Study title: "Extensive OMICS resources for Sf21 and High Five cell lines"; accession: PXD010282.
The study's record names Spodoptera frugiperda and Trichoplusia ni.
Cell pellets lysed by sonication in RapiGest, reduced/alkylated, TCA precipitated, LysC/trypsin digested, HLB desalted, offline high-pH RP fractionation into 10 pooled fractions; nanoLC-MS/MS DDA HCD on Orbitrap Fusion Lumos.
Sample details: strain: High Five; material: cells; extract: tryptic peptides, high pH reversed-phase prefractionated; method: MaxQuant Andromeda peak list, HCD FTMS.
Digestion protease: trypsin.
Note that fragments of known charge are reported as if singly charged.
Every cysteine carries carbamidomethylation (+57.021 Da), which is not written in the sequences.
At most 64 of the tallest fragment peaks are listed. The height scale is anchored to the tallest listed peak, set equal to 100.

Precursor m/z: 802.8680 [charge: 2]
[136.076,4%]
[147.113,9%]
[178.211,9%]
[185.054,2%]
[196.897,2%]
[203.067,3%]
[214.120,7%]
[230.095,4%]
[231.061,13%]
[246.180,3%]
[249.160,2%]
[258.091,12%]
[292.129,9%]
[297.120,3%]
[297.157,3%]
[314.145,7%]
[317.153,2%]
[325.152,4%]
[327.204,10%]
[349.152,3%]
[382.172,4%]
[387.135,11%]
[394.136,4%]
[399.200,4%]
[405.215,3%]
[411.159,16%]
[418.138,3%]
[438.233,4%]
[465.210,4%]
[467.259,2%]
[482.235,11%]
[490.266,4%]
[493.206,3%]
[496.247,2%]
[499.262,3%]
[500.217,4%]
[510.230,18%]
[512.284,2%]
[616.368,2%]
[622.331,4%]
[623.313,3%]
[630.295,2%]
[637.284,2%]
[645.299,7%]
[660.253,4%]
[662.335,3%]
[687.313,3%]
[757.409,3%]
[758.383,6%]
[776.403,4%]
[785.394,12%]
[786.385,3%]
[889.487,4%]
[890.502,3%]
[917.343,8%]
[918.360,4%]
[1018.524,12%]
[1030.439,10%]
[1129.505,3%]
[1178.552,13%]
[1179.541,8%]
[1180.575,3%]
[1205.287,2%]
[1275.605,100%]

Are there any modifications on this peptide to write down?
None.

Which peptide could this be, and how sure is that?
DDVPCELCEQLVK
Posterior probability: 0.99

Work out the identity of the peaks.
1275.605 = y10, 231.061 = b2, 1178.552 = y9, 1018.524 = y8, 387.135 = internal-PCE, 147.113 = y1, 758.383 = y6-H2O, 660.253 = internal-PCELC, 889.487 = y7, 776.403 = y6, 500.217 = internal-PCEL, 246.180 = y2, 203.067 = a2, 418.138 = internal-CEQ, 616.368 = y5

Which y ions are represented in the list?
y1, y2, y5, y6, y7, y8, y9 and y10.

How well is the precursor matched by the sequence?
Theoretical m/z = 802.8684, thus error = -0.5 ppm.